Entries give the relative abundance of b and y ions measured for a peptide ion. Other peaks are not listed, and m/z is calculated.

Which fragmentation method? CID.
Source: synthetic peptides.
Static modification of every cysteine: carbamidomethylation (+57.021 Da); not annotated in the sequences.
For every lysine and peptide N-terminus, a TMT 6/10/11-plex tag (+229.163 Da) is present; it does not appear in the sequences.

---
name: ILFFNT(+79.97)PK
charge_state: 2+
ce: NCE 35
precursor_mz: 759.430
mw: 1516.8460
mzs: [1175.606, 1062.522, 1045.532, 915.454, 864.518, 750.475, 603.407, 473.328, 456.338, 376.276, 343.254]
intensities: [2, 2, 2, 2, 3, 13, 6, 100, 5, 6, 4]
assignment: ["y7", "y6", "b6", "y5", "b5", "b4", "b3", "y2", "b2", "y1", "b1"]

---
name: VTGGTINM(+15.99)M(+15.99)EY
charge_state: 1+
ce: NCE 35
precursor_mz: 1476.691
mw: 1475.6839
mzs: [1295.617, 1166.575, 1148.460, 1047.412, 1019.539, 990.391, 933.369, 872.504, 832.322, 758.461, 719.237, 645.377, 605.195, 544.329, 487.308, 458.159, 430.286]
intensities: [82, 21, 46, 14, 50, 4, 3, 96, 3, 100, 10, 47, 4, 14, 9, 1, 5]
assignment: ["b10", "b9", "y10", "y9", "b8", "y8", "y7", "b7", "y6", "b6", "y5", "b5", "y4", "b4", "b3", "y3", "b2"]

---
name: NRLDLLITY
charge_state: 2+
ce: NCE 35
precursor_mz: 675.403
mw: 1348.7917
mzs: [1168.725, 1067.677, 954.593, 841.509, 728.425, 622.381, 613.398, 584.866, 534.342, 500.314, 477.800, 421.258, 396.213, 364.716, 344.213, 283.129]
intensities: [2, 34, 31, 9, 21, 3, 1, 71, 100, 2, 72, 22, 2, 63, 1, 15]
assignment: ["b8", "b7", "b6", "b5", "b4", "y5", "b3", "b8++", "b7++", "b2", "b6++", "b5++", "y3", "b4++", "b1", "y2"]

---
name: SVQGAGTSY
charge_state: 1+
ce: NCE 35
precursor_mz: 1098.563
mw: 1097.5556
mzs: [917.489, 830.457, 782.368, 729.409, 683.299, 672.388, 601.351, 555.241, 544.329, 416.271, 370.161, 317.202]
intensities: [84, 100, 4, 57, 9, 85, 56, 3, 71, 29, 1, 7]
assignment: ["b8", "b7", "y8", "b6", "y7", "b5", "b4", "y6", "b3", "b2", "y3", "b1"]

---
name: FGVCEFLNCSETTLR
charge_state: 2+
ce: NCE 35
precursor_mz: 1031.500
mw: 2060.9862
mzs: [1887.882, 1774.798, 1685.762, 1673.750, 1628.741, 1572.702, 1529.672, 1443.660, 1369.642, 1356.628, 1240.599, 1196.597, 1093.531, 1082.554, 980.447, 969.470, 866.404, 843.385, 822.402, 706.373, 693.359, 620.803, 619.341, 533.328, 490.298, 434.260, 433.705, 389.251, 377.239]
intensities: [20, 10, 65, 8, 16, 41, 75, 8, 35, 19, 83, 54, 61, 81, 77, 100, 57, 2, 95, 24, 40, 3, 8, 60, 44, 44, 5, 5, 29]
assignment: ["b14", "b13", "y14", "b12", "y13", "b11", "y12", "b10", "y11", "b9", "y10", "b8", "y9", "b7", "y8", "b6", "y7", "y14++", "b5", "y6", "b4", "y10++", "y5", "b3", "y4", "b2", "y7++", "y3", "b1"]

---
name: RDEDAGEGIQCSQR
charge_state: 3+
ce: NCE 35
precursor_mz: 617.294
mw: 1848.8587
mzs: [1349.575, 1220.532, 1172.574, 1105.505, 1059.490, 1034.468, 1002.469, 977.447, 873.426, 848.404, 838.381, 816.405, 791.383, 774.352, 745.368, 732.805, 730.836, 678.299, 675.291, 650.820, 630.341, 610.770, 586.791, 553.256, 550.240, 530.249, 517.738, 501.298, 489.227, 437.217, 424.706, 408.706, 390.210, 386.271, 373.188, 339.653, 315.674, 303.178, 275.624, 251.153, 193.639, 175.119]
intensities: [7, 3, 2, 39, 10, 4, 7, 5, 4, 43, 22, 2, 8, 9, 7, 3, 12, 30, 2, 22, 2, 60, 38, 14, 20, 37, 4, 39, 7, 11, 3, 7, 8, 9, 100, 2, 13, 4, 2, 29, 3, 3]
assignment: ["y12", "y11", "b9", "y10", "b8", "y9", "b7", "y8", "b6", "y7", "b13++", "b5", "y6", "b12++", "b4", "y13++", "b11++", "y5", "y12++", "b10++", "b3", "y11++", "b9++", "y10++", "y4", "b8++", "y9++", "b2", "y8++", "b6++", "y7++", "b5++", "y3", "b1", "b4++", "y5++", "b3++", "y2", "y4++", "b2++", "b1++", "y1"]

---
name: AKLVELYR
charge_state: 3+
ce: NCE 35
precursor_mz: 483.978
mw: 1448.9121
mzs: [1112.744, 999.660, 792.461, 679.377, 638.407, 580.309, 575.363, 556.876, 500.334, 451.266, 435.812, 386.278, 338.182, 329.736, 301.207, 175.119]
intensities: [1, 1, 5, 6, 38, 8, 13, 85, 100, 29, 28, 22, 3, 11, 4, 17]
assignment: ["b6", "b5", "y6", "y5", "b7++", "y4", "y7++", "b6++", "b5++", "y3", "b4++", "b3++", "y2", "b2++", "b1", "y1"]

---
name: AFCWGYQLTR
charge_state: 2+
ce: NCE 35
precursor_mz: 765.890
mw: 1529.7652
mzs: [1356.661, 1255.613, 1230.572, 1142.529, 1083.504, 1014.471, 923.473, 851.407, 794.386, 737.394, 680.373, 615.790, 608.306, 517.309, 448.276, 389.251, 301.207, 276.167]
intensities: [35, 36, 100, 77, 75, 61, 64, 84, 39, 62, 14, 2, 55, 28, 42, 7, 52, 3]
assignment: ["b9", "b8", "y9", "b7", "y8", "b6", "y7", "b5", "b4", "y6", "y5", "y9++", "b3", "y4", "b2", "y3", "b1", "y2"]

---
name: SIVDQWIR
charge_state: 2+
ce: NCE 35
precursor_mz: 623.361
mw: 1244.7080
mzs: [1071.604, 958.520, 929.520, 816.436, 772.440, 717.368, 644.382, 602.341, 529.355, 474.282, 465.264, 430.286, 317.202, 288.203]
intensities: [12, 17, 6, 8, 21, 5, 100, 98, 10, 2, 1, 10, 9, 1]
assignment: ["b7", "b6", "y7", "y6", "b5", "y5", "b4", "y4", "b3", "y3", "y7++", "b2", "b1", "y2"]

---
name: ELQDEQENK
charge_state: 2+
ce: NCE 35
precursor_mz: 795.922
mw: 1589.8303
mzs: [1232.632, 1215.569, 1119.548, 1101.526, 991.489, 972.484, 876.462, 844.425, 747.420, 715.382, 619.361, 616.820, 600.355, 490.319, 472.297, 376.276, 374.214, 359.213]
intensities: [20, 10, 13, 25, 24, 11, 66, 19, 23, 100, 13, 2, 21, 27, 16, 15, 1, 24]
assignment: ["y8", "b8", "y7", "b7", "y6", "b6", "y5", "b5", "y4", "b4", "y3", "y8++", "b3", "y2", "b2", "y1", "y4++", "b1"]

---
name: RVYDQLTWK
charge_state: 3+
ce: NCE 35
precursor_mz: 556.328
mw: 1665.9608
mzs: [1004.573, 904.545, 891.489, 776.487, 763.430, 663.403, 646.353, 562.355, 502.790, 446.248, 382.219, 376.276, 332.205, 324.705]
intensities: [3, 24, 4, 4, 4, 22, 4, 19, 21, 19, 100, 18, 1, 3]
assignment: ["b6", "y5", "b5", "y4", "b4", "y3", "b8++", "y2", "b6++", "b5++", "b4++", "y1", "y3++", "b3++"]

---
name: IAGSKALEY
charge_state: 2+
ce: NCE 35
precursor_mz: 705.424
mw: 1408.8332
mzs: [1067.593, 996.556, 986.640, 939.535, 915.603, 852.503, 614.887, 558.345, 550.366, 493.824, 471.313, 458.305, 414.291, 343.254]
intensities: [31, 14, 2, 3, 1, 3, 100, 3, 35, 26, 3, 12, 8, 13]
assignment: ["y8", "y7", "b6", "y6", "b5", "y5", "b8++", "b4", "b7++", "b6++", "b3", "b5++", "b2", "b1"]

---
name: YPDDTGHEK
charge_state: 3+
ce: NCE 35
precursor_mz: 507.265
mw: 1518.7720
mzs: [878.409, 821.388, 720.340, 699.399, 642.377, 605.313, 572.759, 564.280, 490.286, 458.240, 400.727, 393.234, 376.276, 350.203, 321.692]
intensities: [33, 9, 94, 5, 6, 37, 29, 18, 13, 32, 100, 18, 63, 16, 86]
assignment: ["b6", "b5", "b4", "y4", "y3", "b3", "b8++", "y8++", "b2", "y6++", "y5++", "b1", "y1", "y4++", "y3++"]

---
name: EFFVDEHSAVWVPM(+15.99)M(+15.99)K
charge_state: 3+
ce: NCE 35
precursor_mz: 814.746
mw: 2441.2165
mzs: [1675.832, 1390.684, 1309.685, 1222.653, 1151.615, 1133.547, 1052.547, 996.488, 886.946, 867.445, 866.468, 838.420, 788.885, 767.399, 752.418, 723.875, 695.846, 670.347, 646.311, 611.830, 610.793, 576.311, 567.277, 523.311, 433.737, 384.203, 376.276]
intensities: [2, 2, 1, 2, 4, 2, 19, 6, 1, 21, 15, 87, 42, 100, 2, 4, 56, 1, 29, 6, 10, 1, 8, 2, 1, 7, 2]
assignment: ["b12", "b10", "y9", "y8", "y7", "b7", "y6", "b6", "b13++", "b5", "y5", "b12++", "b11++", "y4", "b4", "y10++", "b10++", "y3", "b9++", "y8++", "b8++", "y7++", "b7++", "y2", "y5++", "y4++", "y1"]